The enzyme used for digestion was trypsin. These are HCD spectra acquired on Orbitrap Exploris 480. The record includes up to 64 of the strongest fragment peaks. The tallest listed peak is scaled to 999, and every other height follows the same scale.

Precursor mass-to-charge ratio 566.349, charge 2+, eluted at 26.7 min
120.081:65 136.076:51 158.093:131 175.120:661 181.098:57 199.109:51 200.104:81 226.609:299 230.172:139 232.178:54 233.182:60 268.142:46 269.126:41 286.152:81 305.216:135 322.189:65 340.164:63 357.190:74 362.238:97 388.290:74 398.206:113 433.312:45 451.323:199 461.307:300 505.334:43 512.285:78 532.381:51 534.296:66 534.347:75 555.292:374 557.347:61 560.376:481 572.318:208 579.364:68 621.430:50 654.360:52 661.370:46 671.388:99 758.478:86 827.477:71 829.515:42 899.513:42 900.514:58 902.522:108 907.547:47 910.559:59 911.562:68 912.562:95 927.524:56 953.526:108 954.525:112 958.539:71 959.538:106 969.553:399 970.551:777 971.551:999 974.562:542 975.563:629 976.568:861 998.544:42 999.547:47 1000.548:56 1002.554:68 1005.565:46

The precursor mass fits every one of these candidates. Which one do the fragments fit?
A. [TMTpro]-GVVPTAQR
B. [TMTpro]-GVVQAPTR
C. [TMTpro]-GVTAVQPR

A - [TMTpro]-GVVPTAQR.

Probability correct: 99%
Matched peaks: 175.120 = y1; 572.318 = y5; 671.388 = y6; 362.238 = b1; 461.307 = b2; 560.376 = b3; 758.478 = b5; 829.515 = b6; 158.093 = y1-NH3; 286.152 = y2-NH3; 357.190 = y3-NH3; 555.292 = y5-NH3; 654.360 = y6-NH3; 433.312 = a2; 532.381 = a3; 557.347 = precursor-H2O++; 398.206 = int(PTAQ); 305.216 = tag ion